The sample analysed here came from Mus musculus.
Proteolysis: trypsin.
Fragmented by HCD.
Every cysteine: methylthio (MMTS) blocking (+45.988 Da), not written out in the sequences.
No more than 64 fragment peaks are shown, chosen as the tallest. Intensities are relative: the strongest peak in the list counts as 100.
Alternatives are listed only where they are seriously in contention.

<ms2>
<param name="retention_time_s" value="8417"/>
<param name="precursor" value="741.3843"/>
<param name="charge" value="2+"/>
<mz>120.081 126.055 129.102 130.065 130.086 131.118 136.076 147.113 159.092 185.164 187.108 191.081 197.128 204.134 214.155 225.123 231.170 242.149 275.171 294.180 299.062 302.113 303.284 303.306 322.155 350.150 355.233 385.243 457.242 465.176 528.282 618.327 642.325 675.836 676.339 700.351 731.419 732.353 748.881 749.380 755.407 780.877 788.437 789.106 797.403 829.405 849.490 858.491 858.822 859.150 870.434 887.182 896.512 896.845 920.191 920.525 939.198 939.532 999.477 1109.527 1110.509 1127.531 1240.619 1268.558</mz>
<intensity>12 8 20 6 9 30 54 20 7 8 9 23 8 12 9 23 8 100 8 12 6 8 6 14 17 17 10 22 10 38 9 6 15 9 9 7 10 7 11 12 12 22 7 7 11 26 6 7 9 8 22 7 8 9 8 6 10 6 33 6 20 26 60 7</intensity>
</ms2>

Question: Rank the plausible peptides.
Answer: IQLQEDINAYFK [99%]

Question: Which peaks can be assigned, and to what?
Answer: immonium F at 120.08 | y1-H2O at 129.10 | y1-NH3 at 130.09 | immonium Y at 136.08 | y1 at 147.11 | a2 at 214.16 | b2-NH3 at 225.12 | b2 at 242.15 | y2 at 294.18 | b3 at 355.23 | y3 at 457.24 | y4 at 528.28 | y5 at 642.33 | y11-H2O^2 at 675.84 | y11-H2O^2 M+1 at 676.34 | y6 at 755.41 | y7 at 870.43 | y8 at 999.48 | y9-H2O at 1109.53 | y9-NH3 at 1110.51 | y9 at 1127.53 | y10 at 1240.62

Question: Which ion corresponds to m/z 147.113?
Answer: The peak at m/z 147.113 belongs to y1, i.e. the last residue (K), charge 1+.